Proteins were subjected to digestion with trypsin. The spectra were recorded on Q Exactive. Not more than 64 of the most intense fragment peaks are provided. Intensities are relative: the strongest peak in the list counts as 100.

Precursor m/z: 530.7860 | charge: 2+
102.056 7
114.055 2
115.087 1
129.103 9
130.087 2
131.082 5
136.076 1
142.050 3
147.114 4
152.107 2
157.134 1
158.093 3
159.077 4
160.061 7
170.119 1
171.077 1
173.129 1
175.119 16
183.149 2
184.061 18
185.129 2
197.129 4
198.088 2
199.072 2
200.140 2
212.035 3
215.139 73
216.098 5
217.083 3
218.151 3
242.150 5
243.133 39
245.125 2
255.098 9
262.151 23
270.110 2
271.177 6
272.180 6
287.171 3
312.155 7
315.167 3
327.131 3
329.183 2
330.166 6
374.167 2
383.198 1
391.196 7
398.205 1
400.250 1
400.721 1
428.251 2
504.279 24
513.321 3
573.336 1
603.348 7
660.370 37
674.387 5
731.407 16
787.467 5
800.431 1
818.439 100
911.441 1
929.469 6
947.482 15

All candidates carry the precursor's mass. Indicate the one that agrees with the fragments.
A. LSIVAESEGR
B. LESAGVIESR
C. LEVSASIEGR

B, that is, LESAGVIESR. Matched b and y ions: 2 for A, 11 for B and 4 for C.

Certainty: 99%
Marked peaks: Imm-E at 102.056, int(SA-CO) at 131.082, y1-NH3 at 158.093, int(SA) at 159.077, y1 at 175.119, int(SAG-H2O) at 198.088, int(ES-H2O) at 199.072, a2 at 215.139, int(SAG) at 216.098, int(ES) at 217.083, b2 at 243.133, y2-NH3 at 245.125, y2 at 262.151, b3-H2O at 312.155, int(SAGV) at 315.167, b3 at 330.166, y3-NH3 at 374.167, b4-H2O at 383.198, y3 at 391.196, y8-H2O(2+) at 400.721, y4 at 504.279, y5 at 603.348, y6 at 660.370, y7 at 731.407, y8-H2O at 800.431, y8 at 818.439, y9-H2O at 929.469, y9 at 947.482